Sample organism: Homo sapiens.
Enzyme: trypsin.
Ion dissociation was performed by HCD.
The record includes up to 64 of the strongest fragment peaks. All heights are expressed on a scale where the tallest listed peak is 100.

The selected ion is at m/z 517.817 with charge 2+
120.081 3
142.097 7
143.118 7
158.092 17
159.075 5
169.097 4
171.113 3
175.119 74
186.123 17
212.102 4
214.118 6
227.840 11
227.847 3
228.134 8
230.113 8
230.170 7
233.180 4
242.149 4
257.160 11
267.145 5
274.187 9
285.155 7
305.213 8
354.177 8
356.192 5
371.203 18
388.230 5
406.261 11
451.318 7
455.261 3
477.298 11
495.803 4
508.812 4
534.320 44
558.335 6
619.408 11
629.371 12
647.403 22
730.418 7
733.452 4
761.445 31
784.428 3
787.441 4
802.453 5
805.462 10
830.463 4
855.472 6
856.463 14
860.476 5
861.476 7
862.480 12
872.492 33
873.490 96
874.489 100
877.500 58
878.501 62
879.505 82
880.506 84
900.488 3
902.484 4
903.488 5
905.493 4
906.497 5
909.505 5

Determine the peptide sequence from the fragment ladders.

From precursor m/z 517.817 and charge 2+, the neutral mass comes to 1033.619 Da.

Reading the y ions from the C-terminus, with water plus a proton (19.018) as the start:
y1 175.119: +156.101 = R
y2 274.187: +99.068 = V
y3 388.230: +114.043 = N
y5 558.335: +170.105 = possibly A + V, or G + L/I (order not shown)
y6 629.371: +71.036 = A
How far from the last y ion to MH+? 405.26 = T with the terminal +304.21

The b-ion series, read from the N-terminus, with a start of 1.007 (one proton):
b1 406.261: +405.254 = T with the terminal +304.21
b2 477.298: +71.037 = A
b3 534.320: +57.022 = G
b4 647.403: +113.083 = L/I
b5 761.445: +114.042 = N
Delta (MH+ - H2O - last b): 255.17 = possibly R + V (order not shown)

For the matched peptide, [+304.2071]-TAGINVR, the calculated mass is 1033.620 Da. These steps cannot tell L from I.

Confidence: near certain
Ions assigned: 158.092 y(1)-NH3; 175.119 y(1); 242.149 int(AGI); 257.160 y(2)-NH3; 274.187 y(2); 285.155 int(GIN); 305.213 whole tag; 356.192 int(AGIN); 371.203 y(3)-NH3; 388.230 y(3); 406.261 b(1); 477.298 b(2); 508.812 parent-H2O++; 534.320 b(3); 558.335 y(5); 619.408 a(4); 629.371 y(6); 647.403 b(4); 733.452 a(5); 761.445 b(5)